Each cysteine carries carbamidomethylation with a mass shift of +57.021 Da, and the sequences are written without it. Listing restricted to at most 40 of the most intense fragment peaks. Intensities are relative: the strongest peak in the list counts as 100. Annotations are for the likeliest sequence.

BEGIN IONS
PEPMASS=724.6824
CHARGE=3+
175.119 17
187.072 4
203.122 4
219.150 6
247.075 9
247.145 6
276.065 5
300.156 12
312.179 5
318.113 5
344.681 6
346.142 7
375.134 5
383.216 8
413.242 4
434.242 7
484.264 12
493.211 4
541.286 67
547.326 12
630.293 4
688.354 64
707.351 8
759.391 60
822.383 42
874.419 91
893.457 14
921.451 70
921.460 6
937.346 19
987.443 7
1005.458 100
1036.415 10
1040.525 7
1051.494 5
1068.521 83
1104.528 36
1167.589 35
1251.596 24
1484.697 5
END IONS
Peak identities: y1 at 175.12 | y2 at 312.18 | y3 at 383.22 | y4 at 484.26 | y5 at 541.29 | y6 at 688.35 | y6++ at 344.68 | y7 at 759.39 | y8 at 874.42 | y9 at 1005.46 | y10 at 1104.53 | y11 at 1251.60 | b4 at 434.24 | b5 at 547.33 | b6 at 707.35 | b7 at 822.38 | b8 at 921.45 | b9 at 1068.52 | b10 at 1167.59 | b13 at 1484.70 | y9-H2O at 987.44 | b9-NH3 at 1051.49 | a8 at 893.46 | a9 at 1040.53 | int(DA) at 187.07 | int(VF-CO) at 219.15 | int(MD) at 247.08 | int(VF) at 247.15 | int(CD) at 276.07 | int(MDA) at 318.11 | int(VMD) at 346.14 | int(CDV) at 375.13 | int(FVMD) at 493.21
Possible sequences:
- KYAALCDVFVMDAFGTAHR (0.99)
Modifications: only the fixed ones; Molecular formula: C97H146N26O27S2; Calculated monoisotopic mass: 2171.0292 Da; Precursor error: -1.8 ppm; Share of listed intensity explained: 93%; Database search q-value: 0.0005; From protein: Phosphoglycerate kinase (pgk, A0A6S5JWX2); Position in protein: 128-146; Organism: Enterobacter cloacae; Precursor neutral mass: 2171.025 Da; Stretches of unproven order: K1-A4

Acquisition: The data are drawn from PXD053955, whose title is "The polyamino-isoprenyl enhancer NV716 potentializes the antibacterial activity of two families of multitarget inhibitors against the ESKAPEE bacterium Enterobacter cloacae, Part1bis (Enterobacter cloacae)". Sample: Enterobacter cloacae. Digestion protease: trypsin. Spectra were acquired on Q Exactive Plus. Fragment m/z values are singly charged equivalents where a charge could be assigned, and as recorded otherwise.